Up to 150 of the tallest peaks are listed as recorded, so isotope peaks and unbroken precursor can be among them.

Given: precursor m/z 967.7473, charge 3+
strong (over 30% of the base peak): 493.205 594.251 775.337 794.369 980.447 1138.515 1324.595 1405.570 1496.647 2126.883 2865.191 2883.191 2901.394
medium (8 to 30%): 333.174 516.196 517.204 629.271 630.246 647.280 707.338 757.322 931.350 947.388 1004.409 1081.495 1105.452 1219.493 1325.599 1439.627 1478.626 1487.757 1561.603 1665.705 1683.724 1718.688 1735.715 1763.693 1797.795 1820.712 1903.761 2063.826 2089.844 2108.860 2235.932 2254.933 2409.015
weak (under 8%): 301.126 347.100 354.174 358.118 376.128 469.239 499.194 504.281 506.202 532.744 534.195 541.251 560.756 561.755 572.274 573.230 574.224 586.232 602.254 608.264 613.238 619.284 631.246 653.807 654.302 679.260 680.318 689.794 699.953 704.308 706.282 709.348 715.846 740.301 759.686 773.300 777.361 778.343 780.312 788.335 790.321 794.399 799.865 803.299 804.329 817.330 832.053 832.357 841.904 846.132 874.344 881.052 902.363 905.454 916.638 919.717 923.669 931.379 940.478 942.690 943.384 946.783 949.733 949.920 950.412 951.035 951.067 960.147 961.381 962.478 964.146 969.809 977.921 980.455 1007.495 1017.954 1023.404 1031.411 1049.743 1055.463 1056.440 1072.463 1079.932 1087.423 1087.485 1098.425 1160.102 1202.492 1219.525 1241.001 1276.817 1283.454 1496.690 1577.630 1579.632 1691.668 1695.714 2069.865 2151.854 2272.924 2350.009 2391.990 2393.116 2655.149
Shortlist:
1. C[Carbamidomethyl]SQGTLQGDGTNWGDWGTWSLTC[Carbamidomethyl]EGK: 0.99
Chemical formula: C122H177N35O44S2 | Calculated mass: 2900.2130 Da | Precursor mass error: +2.4 ppm | Share of listed intensity explained: 61% | Cleavages seen: 20 of 25 | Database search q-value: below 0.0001 | Stretches of unproven order: C1-Q3, G4-T5, E24-K26
Annotation:
m/z 301.126: int. NW
m/z 333.174: y3
m/z 347.100: int. C[Carbamidomethyl]EG
m/z 354.174: y6 2+
m/z 358.118: b3-H2O
m/z 376.128: b3
m/z 493.205: y4
m/z 506.202: a5
m/z 532.744: y9-NH3 2+
m/z 534.195: b5
m/z 541.251: y9 2+
m/z 560.756: y10-H2O 2+
m/z 594.251: y5
m/z 619.284: a6
m/z 629.271: b6-H2O
m/z 630.246: b6-NH3
m/z 631.246: b6-NH3 isotope
m/z 647.280: b6
m/z 707.338: y6
m/z 740.301: y13-NH3 2+
m/z 757.322: b7-H2O
m/z 775.337: b7
m/z 794.369: y7
m/z 832.357: b8
m/z 947.388: b9
m/z 977.921: y17 2+
m/z 980.447: y8
m/z 1004.409: b10
m/z 1081.495: y9
m/z 1105.452: b11
m/z 1138.515: y10
m/z 1219.493: b12
m/z 1324.595: y11
m/z 1325.599: y11 isotope
m/z 1405.570: b13
m/z 1439.627: y12
m/z 1478.626: y13-H2O
m/z 1496.647: y13
m/z 1577.630: b15
m/z 1665.705: y14-NH3
m/z 1735.715: a16
m/z 1763.693: b16
m/z 1820.712: b17
m/z 1903.761: b18-H2O
m/z 2069.865: y18
m/z 2089.844: b19-H2O
m/z 2108.860: y19-H2O
m/z 2126.883: y19
m/z 2254.933: y20
m/z 2350.009: y21-H2O
m/z 2391.990: b22-NH3
m/z 2409.015: b22

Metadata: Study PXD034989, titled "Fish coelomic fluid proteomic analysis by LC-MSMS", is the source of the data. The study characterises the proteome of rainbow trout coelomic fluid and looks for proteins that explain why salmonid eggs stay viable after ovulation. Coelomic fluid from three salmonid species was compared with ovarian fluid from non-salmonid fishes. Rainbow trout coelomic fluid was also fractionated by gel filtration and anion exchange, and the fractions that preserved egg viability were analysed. The proteins underwent trypsin digestion. The spectra were recorded on timsTOF Pro.